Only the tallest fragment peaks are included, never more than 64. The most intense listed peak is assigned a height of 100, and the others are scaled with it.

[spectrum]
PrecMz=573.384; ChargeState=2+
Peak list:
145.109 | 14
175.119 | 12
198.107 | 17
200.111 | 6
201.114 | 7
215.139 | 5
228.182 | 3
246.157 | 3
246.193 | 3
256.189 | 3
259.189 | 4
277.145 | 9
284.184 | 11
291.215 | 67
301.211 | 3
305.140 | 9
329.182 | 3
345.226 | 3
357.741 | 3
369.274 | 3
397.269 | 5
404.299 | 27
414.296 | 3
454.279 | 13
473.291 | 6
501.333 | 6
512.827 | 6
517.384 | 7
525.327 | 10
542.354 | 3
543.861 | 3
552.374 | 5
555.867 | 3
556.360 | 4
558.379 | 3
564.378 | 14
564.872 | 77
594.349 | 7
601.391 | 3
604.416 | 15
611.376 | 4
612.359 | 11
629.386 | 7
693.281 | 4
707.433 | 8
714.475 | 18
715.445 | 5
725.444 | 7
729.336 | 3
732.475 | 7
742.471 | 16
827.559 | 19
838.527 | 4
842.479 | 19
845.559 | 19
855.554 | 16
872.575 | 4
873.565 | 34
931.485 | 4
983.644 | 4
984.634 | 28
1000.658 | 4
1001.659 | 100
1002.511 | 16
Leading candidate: (+144.10)-RLQSIIK(+144.10)
Confidence: 0.50
Other possibilities: (+144.10)-RLQSLLK(+144.10) (0.50)
Identified fragments under the best match:
564.872 precursor-NH3++
291.215 y1+
404.299 y2+
827.559 a6+
845.559 y6+
714.475 a5+
855.554 b6+
742.471 b5+
604.416 y4+
145.109 intact tag
564.378 precursor-H2O++
612.359 b4-NH3+
525.327 b3-NH3+
629.386 b4+
517.384 y3+
732.475 y5+
725.444 b5-NH3+
397.269 b2-NH3+
715.445 y5-NH3+
838.527 b6-NH3+
611.376 b4-H2O+
542.354 b3+
414.296 b2+
601.391 a4+
329.182 internal LQS
301.211 b1+

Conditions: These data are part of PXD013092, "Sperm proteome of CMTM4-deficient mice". Organism of origin: Mus musculus. Experimental condition: material: sperm; itraq mix: Cmtm4 knockout and wild type. Digestion protease: trypsin. The peptides were measured on Q Exactive.